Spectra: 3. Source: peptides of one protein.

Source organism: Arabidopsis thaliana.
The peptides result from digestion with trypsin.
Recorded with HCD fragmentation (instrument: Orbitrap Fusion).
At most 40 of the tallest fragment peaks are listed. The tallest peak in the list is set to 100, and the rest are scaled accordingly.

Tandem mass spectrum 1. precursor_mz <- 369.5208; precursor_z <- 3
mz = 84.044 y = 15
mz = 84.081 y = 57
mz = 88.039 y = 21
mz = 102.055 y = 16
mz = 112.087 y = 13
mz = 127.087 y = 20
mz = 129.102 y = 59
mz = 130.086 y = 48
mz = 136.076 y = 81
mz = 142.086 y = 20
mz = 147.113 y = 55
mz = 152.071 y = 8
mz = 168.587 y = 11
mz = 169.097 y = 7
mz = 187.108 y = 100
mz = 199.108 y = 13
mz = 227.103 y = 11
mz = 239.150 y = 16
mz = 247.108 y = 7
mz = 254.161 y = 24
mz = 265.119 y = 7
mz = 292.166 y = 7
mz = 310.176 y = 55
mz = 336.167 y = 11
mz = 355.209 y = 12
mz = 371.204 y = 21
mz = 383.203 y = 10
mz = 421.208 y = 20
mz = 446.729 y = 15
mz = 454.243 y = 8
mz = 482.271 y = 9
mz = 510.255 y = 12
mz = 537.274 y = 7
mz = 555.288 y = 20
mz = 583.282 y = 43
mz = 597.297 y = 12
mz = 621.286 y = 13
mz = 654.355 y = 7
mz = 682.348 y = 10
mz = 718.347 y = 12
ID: DVRPEAEYK
Probability: 99%
Annotation: 84.044 (imm E-H2O), 84.081 (imm K-NH3), 88.039 (a1), 102.055 (imm E), 112.087 (imm R-NH3), 129.102 (y1-H2O), 130.086 (y1-NH3), 136.076 (imm Y), 147.113 (y1), 187.108 (a2), 199.108 (int. PE-CO), 227.103 (int. PE), 254.161 (int. RP), 292.166 (y2-H2O), 310.176 (y2), 371.204 (b3), 383.203 (int. RPE), 421.208 (y3-H2O), 446.729 (y7++), 454.243 (int. RPEA), 482.271 (int. VRPE), 510.255 (y4), 597.297 (b5), 621.286 (y5-H2O), 718.347 (y6-H2O)

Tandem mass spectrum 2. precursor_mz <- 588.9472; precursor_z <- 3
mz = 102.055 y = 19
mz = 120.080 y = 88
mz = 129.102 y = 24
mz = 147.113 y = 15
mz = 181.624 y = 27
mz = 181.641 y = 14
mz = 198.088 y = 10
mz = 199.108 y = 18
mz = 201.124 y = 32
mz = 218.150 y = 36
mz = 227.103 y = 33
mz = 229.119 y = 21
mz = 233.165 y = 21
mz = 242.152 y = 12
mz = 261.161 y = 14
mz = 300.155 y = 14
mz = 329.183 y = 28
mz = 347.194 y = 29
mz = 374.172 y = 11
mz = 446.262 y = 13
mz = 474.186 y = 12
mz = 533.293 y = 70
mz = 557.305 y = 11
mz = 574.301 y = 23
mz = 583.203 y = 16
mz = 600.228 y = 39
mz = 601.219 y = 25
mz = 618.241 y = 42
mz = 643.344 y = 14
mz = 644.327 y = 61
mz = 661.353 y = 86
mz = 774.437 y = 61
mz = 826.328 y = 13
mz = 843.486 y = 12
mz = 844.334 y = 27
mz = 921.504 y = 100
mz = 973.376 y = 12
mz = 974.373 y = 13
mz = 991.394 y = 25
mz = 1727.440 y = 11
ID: SGTEENPEFIQSVEAK
Probability: 99%
Annotation: 102.055 (imm E), 120.080 (imm F), 129.102 (y1-H2O), 147.113 (y1), 199.108 (int. PE-CO), 201.124 (y2-NH3), 218.150 (y2), 227.103 (int. PE), 229.119 (int. VE), 233.165 (int. FI-CO), 242.152 (int. IQ), 261.161 (int. FI), 300.155 (int. VEA), 329.183 (y3-H2O), 347.194 (y3), 374.172 (int. PEF), 446.262 (y4), 474.186 (int. TEEN), 533.293 (y5), 574.301 (y10++), 600.228 (b6-H2O), 618.241 (b6), 643.344 (y6-H2O), 644.327 (y6-NH3), 661.353 (y6), 774.437 (y7), 826.328 (b8-H2O), 844.334 (b8), 921.504 (y8), 974.373 (b9-NH3), 991.394 (b9)

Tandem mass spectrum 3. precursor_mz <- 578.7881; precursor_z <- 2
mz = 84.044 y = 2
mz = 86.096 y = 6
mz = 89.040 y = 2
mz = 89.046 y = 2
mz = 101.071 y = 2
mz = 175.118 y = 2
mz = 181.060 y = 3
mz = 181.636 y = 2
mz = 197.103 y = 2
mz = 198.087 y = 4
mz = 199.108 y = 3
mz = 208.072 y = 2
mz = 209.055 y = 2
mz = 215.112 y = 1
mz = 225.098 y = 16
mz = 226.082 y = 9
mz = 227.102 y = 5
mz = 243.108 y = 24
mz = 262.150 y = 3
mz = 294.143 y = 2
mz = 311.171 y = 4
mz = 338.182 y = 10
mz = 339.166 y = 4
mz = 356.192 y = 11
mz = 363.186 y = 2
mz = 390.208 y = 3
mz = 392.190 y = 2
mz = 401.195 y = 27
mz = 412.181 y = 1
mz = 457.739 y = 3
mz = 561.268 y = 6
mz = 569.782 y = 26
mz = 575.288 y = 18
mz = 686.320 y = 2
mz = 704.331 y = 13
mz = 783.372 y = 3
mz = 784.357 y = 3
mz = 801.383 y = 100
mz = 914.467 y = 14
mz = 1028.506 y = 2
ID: QNLPEGQQSR
Probability: 99%
Annotation: 84.044 (imm E-H2O), 86.096 (imm L/I), 101.071 (a1), 175.118 (y1), 199.108 (int. PE-CO), 215.112 (a2), 225.098 (b2-H2O), 226.082 (b2-NH3), 227.102 (int. PE), 243.108 (b2), 262.150 (y2), 338.182 (b3-H2O), 339.166 (b3-NH3), 356.192 (b3), 390.208 (y3), 392.190 (y7-H2O++), 401.195 (y7++), 412.181 (int. PEGQ), 457.739 (y8++), 569.782 (p-H2O++), 575.288 (y5), 686.320 (y6-H2O), 704.331 (y6), 783.372 (y7-H2O), 784.357 (y7-NH3), 801.383 (y7), 914.467 (y8), 1028.506 (y9)

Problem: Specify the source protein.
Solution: Rhodanese-like domain-containing protein 14, chloroplastic (At4g27700, Q94A65).

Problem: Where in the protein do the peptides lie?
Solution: DVRPEAEYK (95-103), SGTEENPEFIQSVEAK (140-155), QNLPEGQQSR (176-185).

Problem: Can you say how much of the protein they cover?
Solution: Residue count: 35 covered of 224 total (16%).